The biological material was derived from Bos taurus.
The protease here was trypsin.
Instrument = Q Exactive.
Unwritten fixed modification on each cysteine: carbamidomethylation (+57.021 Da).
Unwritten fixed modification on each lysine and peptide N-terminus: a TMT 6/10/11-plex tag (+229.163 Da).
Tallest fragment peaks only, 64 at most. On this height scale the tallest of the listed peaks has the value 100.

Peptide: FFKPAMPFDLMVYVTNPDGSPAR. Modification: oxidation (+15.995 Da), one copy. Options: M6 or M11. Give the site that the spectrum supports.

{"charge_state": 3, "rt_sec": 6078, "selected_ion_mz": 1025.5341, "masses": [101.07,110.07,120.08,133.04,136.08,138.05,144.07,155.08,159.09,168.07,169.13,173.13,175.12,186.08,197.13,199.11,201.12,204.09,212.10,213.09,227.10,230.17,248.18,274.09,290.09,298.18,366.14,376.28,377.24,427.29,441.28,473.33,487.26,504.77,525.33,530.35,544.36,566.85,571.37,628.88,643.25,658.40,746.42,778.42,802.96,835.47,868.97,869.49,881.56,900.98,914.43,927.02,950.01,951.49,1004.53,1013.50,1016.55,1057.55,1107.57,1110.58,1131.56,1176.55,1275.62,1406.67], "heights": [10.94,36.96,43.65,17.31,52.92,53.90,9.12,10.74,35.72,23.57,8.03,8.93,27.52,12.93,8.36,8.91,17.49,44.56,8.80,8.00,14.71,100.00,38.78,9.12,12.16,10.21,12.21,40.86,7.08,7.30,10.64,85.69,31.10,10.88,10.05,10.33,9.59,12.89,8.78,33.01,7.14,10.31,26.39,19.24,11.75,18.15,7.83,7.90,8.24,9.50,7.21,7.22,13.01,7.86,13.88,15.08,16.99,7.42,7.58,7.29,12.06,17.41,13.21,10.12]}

It is on M6, making the peptide FFKPAM[Oxidation]PFDLMVYVTNPDGSPAR. It is M6, and not M11, that fits b9(2+) at 778.42 and y13 at 1406.67.

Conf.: 98%
Fragment matches: 120.08 imm F | 136.08 imm Y | 175.12 y1 | 230.17 whole tag | 377.24 b1 | 441.28 b3(2+) | 487.26 y5 | 525.33 b5(2+) | 778.42 b9(2+) | 881.56 b3 | 914.43 y9 | 950.01 b12(2+) | 1013.50 y10 | 1176.55 y11 | 1275.62 y12 | 1406.67 y13